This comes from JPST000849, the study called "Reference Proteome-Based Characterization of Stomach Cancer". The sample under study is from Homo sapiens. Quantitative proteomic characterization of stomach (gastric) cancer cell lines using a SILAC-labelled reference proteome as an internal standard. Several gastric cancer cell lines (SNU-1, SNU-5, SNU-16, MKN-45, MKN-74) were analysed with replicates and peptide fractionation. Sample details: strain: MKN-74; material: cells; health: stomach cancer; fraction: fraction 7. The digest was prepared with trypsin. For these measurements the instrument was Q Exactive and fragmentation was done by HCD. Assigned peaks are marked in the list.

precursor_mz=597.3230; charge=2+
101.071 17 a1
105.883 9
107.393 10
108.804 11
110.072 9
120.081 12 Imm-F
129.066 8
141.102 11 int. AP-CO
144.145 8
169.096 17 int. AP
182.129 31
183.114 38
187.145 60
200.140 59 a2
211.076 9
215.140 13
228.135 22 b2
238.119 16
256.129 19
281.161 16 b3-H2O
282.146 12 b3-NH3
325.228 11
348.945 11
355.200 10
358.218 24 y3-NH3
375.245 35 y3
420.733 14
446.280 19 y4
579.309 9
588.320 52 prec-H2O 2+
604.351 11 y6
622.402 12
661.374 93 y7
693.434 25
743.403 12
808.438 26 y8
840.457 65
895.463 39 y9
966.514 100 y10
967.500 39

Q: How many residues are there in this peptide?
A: A total of 12 residues.

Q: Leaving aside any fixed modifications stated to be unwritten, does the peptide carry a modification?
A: Yes. Mods: a heavy SILAC label on R12.

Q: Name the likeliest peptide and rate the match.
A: QVASFGSAAPPR[Label:13C(6)]
Probability: 99%

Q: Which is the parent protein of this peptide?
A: Protein mono-ADP-ribosyltransferase PARP4 (PARP4, Q9UKK3), residues 1346 to 1357.

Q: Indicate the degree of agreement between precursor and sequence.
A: That is an error of +1.5 ppm, since the calculated m/z is 597.3221.

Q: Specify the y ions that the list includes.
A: y3, y4, y6, y7, y8, y9 and y10.